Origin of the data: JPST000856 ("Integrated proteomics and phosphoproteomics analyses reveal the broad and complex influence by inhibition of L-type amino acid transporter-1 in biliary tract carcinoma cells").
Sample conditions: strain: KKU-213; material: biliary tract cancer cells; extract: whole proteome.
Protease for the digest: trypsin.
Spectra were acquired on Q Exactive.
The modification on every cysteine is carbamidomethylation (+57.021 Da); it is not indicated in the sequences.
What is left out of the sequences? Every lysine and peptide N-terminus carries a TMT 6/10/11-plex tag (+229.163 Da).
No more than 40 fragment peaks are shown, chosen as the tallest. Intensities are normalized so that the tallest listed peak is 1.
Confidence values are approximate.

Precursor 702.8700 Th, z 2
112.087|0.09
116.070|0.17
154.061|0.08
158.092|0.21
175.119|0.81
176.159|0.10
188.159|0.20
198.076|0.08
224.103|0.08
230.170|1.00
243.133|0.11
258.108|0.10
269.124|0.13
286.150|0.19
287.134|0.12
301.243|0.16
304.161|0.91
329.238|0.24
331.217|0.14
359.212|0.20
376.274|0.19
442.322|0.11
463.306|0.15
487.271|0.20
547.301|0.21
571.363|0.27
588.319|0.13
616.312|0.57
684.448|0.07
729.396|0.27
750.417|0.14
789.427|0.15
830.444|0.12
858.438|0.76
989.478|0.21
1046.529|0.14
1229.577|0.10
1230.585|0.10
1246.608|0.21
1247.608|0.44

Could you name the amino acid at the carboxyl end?
R, that is, arginine.

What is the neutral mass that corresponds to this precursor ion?
The m/z less the proton mass (1.00728), all multiplied by 2, is 1403.725 Da.

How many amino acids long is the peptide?
Its length is 9 residues.

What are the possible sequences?
EQELEMLQR (0.99)

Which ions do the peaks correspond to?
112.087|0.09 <immonium R-NH3>
116.070|0.17 <?>
154.061|0.08 <?>
158.092|0.21 <y1-NH3>
175.119|0.81 <y1>
176.159|0.10 <?>
188.159|0.20 <?>
198.076|0.08 <?>
224.103|0.08 <?>
230.170|1.00 <tag ion>
243.133|0.11 <internal-EL>
258.108|0.10 <internal-QE>
269.124|0.13 <?>
286.150|0.19 <y2-NH3>
287.134|0.12 <?>
301.243|0.16 <?>
304.161|0.91 <?>
329.238|0.24 <?>
331.217|0.14 <a1>
359.212|0.20 <b1>
376.274|0.19 <?>
442.322|0.11 <?>
463.306|0.15 <?>
487.271|0.20 <b2>
547.301|0.21 <y4>
571.363|0.27 <?>
588.319|0.13 <a3>
616.312|0.57 <b3>
684.448|0.07 <?>
729.396|0.27 <b4>
750.417|0.14 <?>
789.427|0.15 <y6>
830.444|0.12 <a5>
858.438|0.76 <b5>
989.478|0.21 <b6>
1046.529|0.14 <y8>
1229.577|0.10 <?>
1230.585|0.10 <?>
1246.608|0.21 <?>
1247.608|0.44 <?>

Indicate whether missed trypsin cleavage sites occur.
Missed cleavages: none.

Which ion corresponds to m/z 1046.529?
mz=1046.529; ion=y8; description=the last 8 residues (QELEMLQR), charge 1+

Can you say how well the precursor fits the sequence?
Calculated m/z 702.8714 implies an error of -1.9 ppm.